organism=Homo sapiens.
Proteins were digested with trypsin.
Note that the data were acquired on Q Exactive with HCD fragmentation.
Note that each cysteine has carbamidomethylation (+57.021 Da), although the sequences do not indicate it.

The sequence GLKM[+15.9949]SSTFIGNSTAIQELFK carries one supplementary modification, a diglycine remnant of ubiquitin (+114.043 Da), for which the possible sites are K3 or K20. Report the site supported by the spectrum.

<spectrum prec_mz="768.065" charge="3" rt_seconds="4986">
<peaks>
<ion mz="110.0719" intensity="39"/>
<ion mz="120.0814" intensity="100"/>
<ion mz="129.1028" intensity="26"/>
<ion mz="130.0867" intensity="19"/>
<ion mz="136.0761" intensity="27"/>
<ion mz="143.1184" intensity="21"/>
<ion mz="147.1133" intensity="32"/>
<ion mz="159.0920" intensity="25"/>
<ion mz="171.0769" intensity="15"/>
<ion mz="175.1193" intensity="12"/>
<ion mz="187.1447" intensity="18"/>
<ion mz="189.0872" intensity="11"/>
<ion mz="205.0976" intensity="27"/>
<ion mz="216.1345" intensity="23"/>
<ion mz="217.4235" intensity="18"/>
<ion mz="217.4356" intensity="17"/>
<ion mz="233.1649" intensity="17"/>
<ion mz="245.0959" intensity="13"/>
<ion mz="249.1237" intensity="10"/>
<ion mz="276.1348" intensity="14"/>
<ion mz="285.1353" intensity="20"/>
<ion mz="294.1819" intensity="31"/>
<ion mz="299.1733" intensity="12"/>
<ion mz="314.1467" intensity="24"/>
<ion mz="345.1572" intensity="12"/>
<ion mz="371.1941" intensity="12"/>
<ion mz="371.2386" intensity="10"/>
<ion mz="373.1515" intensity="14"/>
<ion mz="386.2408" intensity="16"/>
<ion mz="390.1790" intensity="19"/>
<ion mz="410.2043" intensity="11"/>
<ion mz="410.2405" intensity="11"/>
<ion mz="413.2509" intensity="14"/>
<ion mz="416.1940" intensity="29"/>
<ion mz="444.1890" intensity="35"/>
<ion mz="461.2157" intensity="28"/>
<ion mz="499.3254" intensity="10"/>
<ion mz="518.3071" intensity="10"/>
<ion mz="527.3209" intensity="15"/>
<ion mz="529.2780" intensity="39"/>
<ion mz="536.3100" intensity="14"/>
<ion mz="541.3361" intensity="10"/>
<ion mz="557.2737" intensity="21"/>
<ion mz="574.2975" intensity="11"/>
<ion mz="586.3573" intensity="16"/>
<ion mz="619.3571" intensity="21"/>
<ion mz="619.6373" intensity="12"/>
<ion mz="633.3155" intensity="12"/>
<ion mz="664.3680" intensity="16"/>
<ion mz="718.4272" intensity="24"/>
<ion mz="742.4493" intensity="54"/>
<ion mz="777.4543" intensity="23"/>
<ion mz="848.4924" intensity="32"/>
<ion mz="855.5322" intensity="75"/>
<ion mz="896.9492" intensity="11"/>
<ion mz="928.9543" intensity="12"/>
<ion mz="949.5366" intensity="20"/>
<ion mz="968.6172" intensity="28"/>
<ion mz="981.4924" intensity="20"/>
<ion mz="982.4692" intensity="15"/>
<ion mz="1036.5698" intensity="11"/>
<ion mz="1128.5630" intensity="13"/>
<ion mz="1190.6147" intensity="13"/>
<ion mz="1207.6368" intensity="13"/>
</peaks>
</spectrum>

It is on K3, making the peptide GLK[+114.0429]M[+15.9949]SSTFIGNSTAIQELFK. Ion evidence (y1 at 147.1133, y2 at 294.1819 and y7 at 848.4924) fits K3, not K20.

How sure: 0.99
What each peak is: F immonium at 120.0814, y1-H2O at 129.1028, y1-NH3 at 130.0867, a2 at 143.1184, y1 at 147.1133, y2 at 294.1819, int(IQE) at 371.1941, b3 at 413.2509, y4 at 536.3100, y5 at 664.3680, y6 at 777.4543, y7 at 848.4924, y8 at 949.5366, b8 at 982.4692, y9 at 1036.5698, y11-NH3 at 1190.6147, y11 at 1207.6368